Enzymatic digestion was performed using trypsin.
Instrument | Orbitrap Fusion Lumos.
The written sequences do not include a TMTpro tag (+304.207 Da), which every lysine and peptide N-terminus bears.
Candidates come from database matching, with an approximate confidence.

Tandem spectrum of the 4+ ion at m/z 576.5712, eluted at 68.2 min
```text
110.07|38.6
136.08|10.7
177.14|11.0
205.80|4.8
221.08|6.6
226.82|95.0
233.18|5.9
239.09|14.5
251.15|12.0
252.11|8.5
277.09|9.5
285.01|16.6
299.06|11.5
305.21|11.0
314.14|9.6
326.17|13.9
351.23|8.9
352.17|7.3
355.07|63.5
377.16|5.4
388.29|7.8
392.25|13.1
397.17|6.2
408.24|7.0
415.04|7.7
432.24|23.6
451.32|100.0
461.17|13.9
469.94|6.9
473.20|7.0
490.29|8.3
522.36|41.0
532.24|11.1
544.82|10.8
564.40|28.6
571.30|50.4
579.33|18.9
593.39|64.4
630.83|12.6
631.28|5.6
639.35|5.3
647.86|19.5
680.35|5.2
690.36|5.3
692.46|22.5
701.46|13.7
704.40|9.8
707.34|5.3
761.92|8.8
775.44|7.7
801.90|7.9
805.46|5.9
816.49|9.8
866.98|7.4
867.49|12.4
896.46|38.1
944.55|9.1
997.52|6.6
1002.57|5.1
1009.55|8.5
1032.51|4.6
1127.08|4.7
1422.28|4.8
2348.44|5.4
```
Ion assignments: no ion series assigned
Ranking: no peptide assigned
Precursor neutral mass: 2302.256 Da